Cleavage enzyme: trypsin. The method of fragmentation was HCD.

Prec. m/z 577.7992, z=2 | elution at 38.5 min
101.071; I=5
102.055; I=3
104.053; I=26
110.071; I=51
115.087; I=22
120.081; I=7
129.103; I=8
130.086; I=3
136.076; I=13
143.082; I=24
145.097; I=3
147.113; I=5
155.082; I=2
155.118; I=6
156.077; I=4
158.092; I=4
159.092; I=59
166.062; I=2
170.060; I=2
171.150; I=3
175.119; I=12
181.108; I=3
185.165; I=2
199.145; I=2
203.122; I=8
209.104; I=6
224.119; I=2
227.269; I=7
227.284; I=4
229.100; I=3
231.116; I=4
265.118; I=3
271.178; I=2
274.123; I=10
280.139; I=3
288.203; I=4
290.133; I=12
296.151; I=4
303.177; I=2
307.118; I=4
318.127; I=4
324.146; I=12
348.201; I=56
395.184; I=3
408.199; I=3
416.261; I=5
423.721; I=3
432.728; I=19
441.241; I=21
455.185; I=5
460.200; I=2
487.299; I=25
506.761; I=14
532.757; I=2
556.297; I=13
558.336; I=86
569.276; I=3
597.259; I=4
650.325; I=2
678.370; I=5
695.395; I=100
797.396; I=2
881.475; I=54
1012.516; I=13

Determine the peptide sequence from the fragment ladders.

The precursor has m/z 577.7992 and charge 2+, which gives a neutral mass of 1153.584 Da.

y series (read from the C-terminus; start 19.018, water plus a proton):
y1 175.119: +156.101 = R
y2 288.203: +113.084 = L/I
y3 416.261: +128.058 = Q
y4 487.299: +71.038 = A
y5 558.336: +71.037 = A
y6 695.395: +137.059 = H
y7 881.475: +186.080 = W
y8 1012.516: +131.041 = M
From: last y ion; to: whole peptide (MH+); difference: 142.08 = maybe A + A

Reading from the N-terminal end, the b series starts at a proton (1.007):
b? 143.082: +142.075 = maybe A + A
b? 274.123: +131.041 = M
b? 460.200: +186.077 = W
b? 597.259: +137.059 = H

Result: [gap 142.075]MWHAAQLR, incomplete where a mass is shown. Each L may be isoleucine.

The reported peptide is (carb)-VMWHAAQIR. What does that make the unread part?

- (carb)-V: calculated 142.074, observed 142.075
Whole peptide: calculated 1153.581 Da, measured 1153.584.

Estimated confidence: 85%
Matched peaks:
Imm-Q 101.071
Imm-M 104.053
Imm-H 110.071
a1 115.087
b1 143.082
y1-17 158.092
Imm-W 159.092
y1 175.119
internal-HA-28 181.108
internal-HA 209.104
y2-17 271.178
b2 274.123
internal-HAA 280.139
y2 288.203
internal-MW-28 290.133
internal-WH-28 296.151
internal-MW 318.127
internal-WH 324.146
y6(2+) 348.201
internal-WHA 395.184
internal-HAAQ 408.199
y3 416.261
y7-17(2+) 432.728
y7(2+) 441.241
internal-MWH 455.185
b3 460.200
y4 487.299
y8(2+) 506.761
y5 558.336
b4 597.259
y6-17 678.370
y6 695.395
y7 881.475
y8 1012.516